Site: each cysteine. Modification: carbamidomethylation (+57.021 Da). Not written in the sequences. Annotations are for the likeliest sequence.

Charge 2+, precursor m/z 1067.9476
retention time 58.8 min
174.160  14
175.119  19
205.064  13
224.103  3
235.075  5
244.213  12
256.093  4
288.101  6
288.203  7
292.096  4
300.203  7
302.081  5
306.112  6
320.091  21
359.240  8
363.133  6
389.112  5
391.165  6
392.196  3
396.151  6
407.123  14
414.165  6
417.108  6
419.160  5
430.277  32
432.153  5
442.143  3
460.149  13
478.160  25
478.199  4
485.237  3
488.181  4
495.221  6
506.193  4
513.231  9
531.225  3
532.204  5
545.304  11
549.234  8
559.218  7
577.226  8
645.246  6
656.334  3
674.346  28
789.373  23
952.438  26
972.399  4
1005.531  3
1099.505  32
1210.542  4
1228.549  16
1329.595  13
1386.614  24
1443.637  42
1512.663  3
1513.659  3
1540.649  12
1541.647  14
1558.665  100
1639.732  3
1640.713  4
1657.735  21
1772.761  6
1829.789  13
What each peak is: [(175.119, "y1+"), (205.064, "internal M(+15.99)G"), (235.075, "internal SM(+15.99)"), (288.101, "b3-H2O+"), (288.203, "y2+"), (292.096, "internal SM(+15.99)G"), (306.112, "b3+"), (320.091, "internal M(+15.99)GD"), (359.240, "y3+"), (363.133, "b4+"), (407.123, "internal SM(+15.99)GD"), (414.165, "b5-CH4SO+"), (419.160, "internal M(+15.99)GDV"), (430.277, "y4+"), (460.149, "b5-H2O+"), (478.160, "b5+"), (513.231, "b6-CH4SO+"), (545.304, "y5+"), (549.234, "a6+"), (559.218, "b6-H2O+"), (577.226, "b6+"), (656.334, "y6-H2O+"), (674.346, "y6+"), (789.373, "y7+"), (952.438, "y8+"), (1099.505, "y9+"), (1210.542, "y10-H2O+"), (1228.549, "y10+"), (1329.595, "y11+"), (1386.614, "y12+"), (1443.637, "y13+"), (1540.649, "y14-H2O+"), (1541.647, "y14-NH3+"), (1558.665, "y14+"), (1639.732, "y15-H2O+"), (1640.713, "y15-NH3+"), (1657.735, "y15+"), (1772.761, "y16+"), (1829.789, "y17+")]
Top candidate: ASM(+15.99)GDVN(+0.98)GGTEFYDEDAALR
Certainty: almost certain
Molecular formula: C88H131N23O37S; Monoisotopic mass: 2133.8797 Da; Cleavages seen: 17 of 19; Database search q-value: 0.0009; Source protein: Proteasome regulatory subunit, putative (EHI_005870, C4M2M2); Location: 209-228; Precursor neutral mass: 2133.881 Da

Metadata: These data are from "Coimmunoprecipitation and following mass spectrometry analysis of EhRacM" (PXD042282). Sample source (organism): Entamoeba histolytica HM-1:IMSS. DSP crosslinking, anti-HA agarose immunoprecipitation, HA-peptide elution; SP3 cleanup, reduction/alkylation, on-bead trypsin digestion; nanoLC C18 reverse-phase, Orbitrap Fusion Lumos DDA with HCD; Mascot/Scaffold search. Sample details: strain: HM-1:IMSS; material: trophozoites; genotype: empty vector (pEhEx-HA mock); treatment: DSP crosslinking; medium: BIS medium; extract: anti-HA co-immunoprecipitation eluate. Protease used: trypsin. The experiment used Orbitrap Fusion Lumos as its mass spectrometer.